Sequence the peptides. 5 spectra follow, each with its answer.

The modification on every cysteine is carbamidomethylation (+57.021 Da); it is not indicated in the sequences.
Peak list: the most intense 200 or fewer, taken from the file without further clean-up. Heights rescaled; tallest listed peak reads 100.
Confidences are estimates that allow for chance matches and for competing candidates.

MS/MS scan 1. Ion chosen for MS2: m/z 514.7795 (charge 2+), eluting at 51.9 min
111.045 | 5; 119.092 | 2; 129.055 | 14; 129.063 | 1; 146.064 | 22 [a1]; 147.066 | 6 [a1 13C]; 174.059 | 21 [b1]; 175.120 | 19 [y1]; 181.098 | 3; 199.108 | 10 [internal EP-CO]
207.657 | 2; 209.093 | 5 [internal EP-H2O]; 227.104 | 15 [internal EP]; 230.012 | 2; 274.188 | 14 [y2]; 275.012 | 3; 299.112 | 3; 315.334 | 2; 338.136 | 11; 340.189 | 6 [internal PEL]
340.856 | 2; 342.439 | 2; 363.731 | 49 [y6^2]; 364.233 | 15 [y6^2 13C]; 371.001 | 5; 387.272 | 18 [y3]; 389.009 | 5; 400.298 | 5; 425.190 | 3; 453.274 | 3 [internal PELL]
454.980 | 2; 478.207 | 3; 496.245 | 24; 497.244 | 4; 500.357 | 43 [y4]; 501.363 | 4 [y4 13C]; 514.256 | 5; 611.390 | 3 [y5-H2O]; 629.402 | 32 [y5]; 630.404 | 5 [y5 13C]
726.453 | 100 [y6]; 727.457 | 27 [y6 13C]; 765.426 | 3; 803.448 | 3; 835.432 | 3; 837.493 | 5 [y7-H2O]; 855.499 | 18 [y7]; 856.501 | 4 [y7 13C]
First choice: [Acetyl]-MEPELLVR
ID confidence: confident, 99%

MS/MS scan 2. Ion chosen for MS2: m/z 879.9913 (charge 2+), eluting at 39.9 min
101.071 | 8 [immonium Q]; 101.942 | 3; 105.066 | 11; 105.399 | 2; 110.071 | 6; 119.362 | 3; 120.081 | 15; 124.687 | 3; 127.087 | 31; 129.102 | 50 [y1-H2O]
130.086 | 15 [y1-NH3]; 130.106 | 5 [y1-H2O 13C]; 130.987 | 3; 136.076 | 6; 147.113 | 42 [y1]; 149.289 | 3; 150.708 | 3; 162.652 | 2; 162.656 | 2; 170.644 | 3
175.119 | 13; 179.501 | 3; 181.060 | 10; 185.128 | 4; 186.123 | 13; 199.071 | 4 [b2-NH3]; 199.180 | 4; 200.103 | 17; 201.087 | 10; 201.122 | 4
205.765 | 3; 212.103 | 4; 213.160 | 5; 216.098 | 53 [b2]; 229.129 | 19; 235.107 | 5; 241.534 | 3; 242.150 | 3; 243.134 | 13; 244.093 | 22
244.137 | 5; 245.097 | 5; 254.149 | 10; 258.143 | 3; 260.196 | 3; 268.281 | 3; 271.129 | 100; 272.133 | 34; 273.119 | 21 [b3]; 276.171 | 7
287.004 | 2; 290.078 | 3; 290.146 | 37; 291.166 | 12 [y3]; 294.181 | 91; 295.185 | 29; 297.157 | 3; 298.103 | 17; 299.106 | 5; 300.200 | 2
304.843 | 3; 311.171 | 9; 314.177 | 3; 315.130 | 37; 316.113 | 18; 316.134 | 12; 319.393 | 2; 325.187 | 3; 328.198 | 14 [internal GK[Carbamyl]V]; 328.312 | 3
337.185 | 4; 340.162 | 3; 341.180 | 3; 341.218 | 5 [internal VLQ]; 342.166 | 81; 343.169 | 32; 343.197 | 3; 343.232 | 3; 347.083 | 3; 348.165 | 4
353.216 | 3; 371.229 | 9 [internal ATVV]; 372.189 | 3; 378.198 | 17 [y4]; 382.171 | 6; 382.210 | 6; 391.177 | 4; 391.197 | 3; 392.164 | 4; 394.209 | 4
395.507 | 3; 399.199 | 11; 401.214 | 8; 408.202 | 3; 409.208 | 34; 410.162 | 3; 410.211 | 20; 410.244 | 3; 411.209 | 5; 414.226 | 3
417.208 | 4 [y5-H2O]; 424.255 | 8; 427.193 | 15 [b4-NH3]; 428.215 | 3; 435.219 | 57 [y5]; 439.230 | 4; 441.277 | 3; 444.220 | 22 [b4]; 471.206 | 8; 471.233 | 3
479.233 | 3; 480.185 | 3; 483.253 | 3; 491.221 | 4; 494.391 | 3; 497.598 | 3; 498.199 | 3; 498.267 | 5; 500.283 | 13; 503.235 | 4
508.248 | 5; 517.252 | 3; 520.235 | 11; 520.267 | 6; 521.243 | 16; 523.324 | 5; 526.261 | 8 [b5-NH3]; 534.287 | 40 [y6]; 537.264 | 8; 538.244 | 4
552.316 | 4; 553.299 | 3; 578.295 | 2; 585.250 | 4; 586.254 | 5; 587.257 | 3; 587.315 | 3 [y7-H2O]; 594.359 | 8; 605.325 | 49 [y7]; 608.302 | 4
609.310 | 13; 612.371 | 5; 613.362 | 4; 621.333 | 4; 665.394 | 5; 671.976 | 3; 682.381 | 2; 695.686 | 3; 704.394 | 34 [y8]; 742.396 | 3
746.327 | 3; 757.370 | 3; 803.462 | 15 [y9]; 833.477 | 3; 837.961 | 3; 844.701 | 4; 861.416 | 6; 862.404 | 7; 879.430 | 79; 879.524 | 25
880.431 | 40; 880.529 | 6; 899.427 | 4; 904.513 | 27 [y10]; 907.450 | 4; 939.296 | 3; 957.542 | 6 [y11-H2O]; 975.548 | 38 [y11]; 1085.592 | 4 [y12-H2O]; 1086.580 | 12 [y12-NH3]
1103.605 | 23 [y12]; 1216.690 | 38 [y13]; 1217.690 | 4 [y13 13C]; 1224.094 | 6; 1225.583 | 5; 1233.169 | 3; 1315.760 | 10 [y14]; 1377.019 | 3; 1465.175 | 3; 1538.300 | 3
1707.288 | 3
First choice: SQGK[Carbamyl]VLQATVVAVGSGSK
ID confidence: confident, 99%

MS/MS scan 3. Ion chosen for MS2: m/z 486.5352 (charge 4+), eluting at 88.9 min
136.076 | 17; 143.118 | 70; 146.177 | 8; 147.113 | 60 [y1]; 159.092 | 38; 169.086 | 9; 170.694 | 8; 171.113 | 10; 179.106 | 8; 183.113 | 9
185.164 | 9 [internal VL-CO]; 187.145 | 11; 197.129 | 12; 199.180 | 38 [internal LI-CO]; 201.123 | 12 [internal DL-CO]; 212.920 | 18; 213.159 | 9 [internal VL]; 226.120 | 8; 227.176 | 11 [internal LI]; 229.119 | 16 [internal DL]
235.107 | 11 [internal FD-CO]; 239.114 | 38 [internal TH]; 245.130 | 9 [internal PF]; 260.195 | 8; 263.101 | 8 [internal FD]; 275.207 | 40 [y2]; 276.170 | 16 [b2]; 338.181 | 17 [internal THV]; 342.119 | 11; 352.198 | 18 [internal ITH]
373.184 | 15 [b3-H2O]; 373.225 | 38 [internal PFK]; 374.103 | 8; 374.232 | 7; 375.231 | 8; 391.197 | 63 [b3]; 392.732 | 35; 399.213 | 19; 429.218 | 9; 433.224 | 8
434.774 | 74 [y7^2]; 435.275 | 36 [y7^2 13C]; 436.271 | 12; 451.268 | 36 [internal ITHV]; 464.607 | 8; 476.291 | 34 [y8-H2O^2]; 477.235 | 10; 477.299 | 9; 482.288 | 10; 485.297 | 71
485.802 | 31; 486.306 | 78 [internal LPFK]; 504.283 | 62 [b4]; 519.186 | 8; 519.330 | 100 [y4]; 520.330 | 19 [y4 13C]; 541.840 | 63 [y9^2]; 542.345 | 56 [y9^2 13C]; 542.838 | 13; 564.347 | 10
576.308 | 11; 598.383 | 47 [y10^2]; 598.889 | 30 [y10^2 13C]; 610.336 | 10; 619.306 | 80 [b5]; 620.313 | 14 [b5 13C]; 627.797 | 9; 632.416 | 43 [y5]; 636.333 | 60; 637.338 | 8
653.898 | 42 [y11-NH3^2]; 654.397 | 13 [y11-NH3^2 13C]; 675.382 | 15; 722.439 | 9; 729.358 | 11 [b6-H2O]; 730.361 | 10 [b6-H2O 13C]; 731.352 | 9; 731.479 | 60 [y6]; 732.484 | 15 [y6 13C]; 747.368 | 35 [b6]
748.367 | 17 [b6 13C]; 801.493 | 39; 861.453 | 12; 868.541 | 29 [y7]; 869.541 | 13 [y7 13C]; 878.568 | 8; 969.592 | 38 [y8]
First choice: KFDLDQLITHVLPFKK selected as M+1
ID confidence: fairly confident, 90%

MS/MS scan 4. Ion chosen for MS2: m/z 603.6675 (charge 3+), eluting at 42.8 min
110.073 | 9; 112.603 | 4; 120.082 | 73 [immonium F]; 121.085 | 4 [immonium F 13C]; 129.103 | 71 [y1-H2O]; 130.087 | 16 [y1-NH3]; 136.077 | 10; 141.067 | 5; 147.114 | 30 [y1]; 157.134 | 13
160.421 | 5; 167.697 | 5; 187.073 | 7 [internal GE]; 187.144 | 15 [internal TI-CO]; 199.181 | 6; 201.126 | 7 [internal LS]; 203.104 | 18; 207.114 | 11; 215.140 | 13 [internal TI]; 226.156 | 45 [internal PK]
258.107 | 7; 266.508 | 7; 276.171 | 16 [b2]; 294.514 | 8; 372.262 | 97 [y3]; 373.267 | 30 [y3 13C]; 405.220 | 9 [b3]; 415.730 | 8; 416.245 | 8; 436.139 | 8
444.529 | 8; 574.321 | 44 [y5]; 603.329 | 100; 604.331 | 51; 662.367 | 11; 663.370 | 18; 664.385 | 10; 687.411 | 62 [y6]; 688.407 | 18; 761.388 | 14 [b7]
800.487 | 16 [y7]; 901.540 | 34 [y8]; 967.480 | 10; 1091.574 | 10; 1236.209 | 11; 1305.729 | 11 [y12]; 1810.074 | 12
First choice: FKEVGEAFTILSDPKK
ID confidence: confident, 99%

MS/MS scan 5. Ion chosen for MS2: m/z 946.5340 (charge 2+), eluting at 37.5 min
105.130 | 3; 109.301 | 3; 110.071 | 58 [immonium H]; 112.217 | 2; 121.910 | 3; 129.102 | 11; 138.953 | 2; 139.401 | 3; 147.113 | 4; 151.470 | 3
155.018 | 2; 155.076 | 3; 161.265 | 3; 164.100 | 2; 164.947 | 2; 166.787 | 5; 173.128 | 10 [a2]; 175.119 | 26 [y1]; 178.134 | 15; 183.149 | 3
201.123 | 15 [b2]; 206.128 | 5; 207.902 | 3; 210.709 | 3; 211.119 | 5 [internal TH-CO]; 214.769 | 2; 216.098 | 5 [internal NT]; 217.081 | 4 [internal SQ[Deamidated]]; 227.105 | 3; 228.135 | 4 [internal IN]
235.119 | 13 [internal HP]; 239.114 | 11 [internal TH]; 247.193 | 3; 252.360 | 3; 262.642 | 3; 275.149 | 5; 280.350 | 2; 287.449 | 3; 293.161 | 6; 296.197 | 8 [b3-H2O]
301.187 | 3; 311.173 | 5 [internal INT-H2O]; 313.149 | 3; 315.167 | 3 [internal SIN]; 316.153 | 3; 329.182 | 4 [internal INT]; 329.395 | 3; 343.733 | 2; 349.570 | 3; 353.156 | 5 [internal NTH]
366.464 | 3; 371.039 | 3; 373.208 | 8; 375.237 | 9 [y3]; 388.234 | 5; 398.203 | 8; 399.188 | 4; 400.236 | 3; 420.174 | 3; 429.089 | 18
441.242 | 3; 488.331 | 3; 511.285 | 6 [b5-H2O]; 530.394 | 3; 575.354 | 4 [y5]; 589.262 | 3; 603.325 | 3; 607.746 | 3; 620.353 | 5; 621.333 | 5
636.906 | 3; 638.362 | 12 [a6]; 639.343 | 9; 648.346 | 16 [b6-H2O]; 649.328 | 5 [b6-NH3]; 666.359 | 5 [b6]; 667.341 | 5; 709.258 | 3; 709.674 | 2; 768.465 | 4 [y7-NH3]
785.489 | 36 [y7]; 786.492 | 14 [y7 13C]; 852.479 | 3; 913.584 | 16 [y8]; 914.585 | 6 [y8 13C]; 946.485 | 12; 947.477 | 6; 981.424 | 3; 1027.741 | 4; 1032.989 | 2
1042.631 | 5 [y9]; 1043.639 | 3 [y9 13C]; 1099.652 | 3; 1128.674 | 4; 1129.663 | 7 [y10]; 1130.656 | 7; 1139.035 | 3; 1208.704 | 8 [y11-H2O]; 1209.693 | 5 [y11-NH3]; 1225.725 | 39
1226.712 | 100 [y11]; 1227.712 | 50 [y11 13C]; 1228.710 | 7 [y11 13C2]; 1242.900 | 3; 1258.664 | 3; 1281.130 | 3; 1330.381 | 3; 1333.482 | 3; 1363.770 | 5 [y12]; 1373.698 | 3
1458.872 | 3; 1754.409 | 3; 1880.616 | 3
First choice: LSINTHPSQ[Deamidated]KPLSITVR
ID confidence: confident, 99%

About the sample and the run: The sample comes from Homo sapiens. Enzyme: trypsin. Spectra were acquired by HCD fragmentation.